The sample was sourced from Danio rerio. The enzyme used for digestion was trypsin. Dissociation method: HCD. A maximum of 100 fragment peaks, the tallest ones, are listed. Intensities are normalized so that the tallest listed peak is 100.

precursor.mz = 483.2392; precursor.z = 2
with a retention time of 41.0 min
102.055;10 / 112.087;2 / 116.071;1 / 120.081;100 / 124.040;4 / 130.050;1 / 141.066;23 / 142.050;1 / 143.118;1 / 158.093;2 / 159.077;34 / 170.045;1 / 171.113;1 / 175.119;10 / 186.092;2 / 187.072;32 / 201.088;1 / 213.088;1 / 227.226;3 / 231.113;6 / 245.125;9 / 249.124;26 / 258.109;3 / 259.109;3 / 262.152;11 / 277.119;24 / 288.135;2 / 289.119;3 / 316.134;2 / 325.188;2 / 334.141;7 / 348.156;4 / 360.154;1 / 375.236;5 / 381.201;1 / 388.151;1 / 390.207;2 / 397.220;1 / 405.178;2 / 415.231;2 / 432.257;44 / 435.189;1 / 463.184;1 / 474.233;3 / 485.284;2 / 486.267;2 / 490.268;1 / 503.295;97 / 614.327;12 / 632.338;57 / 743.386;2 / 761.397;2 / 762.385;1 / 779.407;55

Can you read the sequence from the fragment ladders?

The precursor ion (m/z 483.2392, charge 2+) has a neutral mass of 964.464 Da.

For the y series, read from the C-terminus and start from water plus a proton (19.018):
y1 175.119: +156.101 = R
y2 262.152: +87.033 = S
y3 375.236: +113.084 = L/I
y4 432.257: +57.021 = G
y5 503.295: +71.038 = A
y6 632.338: +129.043 = E
y7 779.407: +147.069 = F
Step from the last y ion to MH+: 186.06 = a gap (could be W, or A + D, or E + G, in either order)

Beginning at a proton (1.007), read the b ions from the N-terminus:
b? 187.072: +186.065 = a gap (could be W, or A + D, or E + G, in either order)
b? 334.141: +147.069 = F
b? 463.184: +129.043 = E

Reading, N- to C-terminus: [186.065]FEAGLSR (unresolved stretches are given as masses). I and L are not distinguished.

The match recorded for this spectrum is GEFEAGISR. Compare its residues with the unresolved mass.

GE accounts for the 186.065 gap (calc. 186.064).
Whole peptide: calculated 964.461 Da, measured 964.464.

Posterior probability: 0.99
Peak assignments:
* 102.055 = Imm-E
* 112.087 = Imm-R-NH3
* 120.081 = Imm-F
* 143.118 = int. GI-CO
* 158.093 = y(1)-NH3
* 159.077 = a(2)
* 171.113 = int. GI
* 175.119 = y(1)
* 187.072 = b(2)
* 201.088 = int. EA
* 245.125 = y(2)-NH3
* 249.124 = int. EF-CO
* 258.109 = int. EAG
* 259.109 = int. EF-H2O
* 262.152 = y(2)
* 277.119 = int. EF
* 316.134 = b(3)-H2O
* 334.141 = b(3)
* 348.156 = int. FEA
* 375.236 = y(3)
* 381.201 = y(7)-H2O^2
* 390.207 = y(7)^2
* 405.178 = int. FEAG
* 415.231 = y(4)-NH3
* 432.257 = y(4)
* 435.189 = a(4)
* 463.184 = b(4)
* 474.233 = p-H2O^2
* 485.284 = y(5)-H2O
* 486.267 = y(5)-NH3
* 503.295 = y(5)
* 614.327 = y(6)-H2O
* 632.338 = y(6)
* 761.397 = y(7)-H2O
* 762.385 = y(7)-NH3
* 779.407 = y(7)